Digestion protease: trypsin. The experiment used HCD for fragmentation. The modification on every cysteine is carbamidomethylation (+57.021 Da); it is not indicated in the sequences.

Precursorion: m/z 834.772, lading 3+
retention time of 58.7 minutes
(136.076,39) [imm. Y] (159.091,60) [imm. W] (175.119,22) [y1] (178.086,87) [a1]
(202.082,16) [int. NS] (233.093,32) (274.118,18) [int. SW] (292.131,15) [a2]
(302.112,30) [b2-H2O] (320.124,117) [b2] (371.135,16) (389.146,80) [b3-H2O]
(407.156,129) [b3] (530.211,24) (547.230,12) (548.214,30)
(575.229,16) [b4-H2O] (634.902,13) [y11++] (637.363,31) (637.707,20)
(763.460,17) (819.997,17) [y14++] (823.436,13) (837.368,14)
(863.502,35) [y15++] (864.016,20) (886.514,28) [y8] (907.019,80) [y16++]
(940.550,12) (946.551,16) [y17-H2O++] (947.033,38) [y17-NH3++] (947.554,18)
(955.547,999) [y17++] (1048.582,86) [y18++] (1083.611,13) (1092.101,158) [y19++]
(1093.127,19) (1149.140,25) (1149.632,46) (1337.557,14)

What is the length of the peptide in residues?
Number of residues: 21.

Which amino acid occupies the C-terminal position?
Arginine [R].

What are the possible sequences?
1. (ac)-YNSWPSSLQELLRPTFPGVIR, 99%

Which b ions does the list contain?
b2 and b3.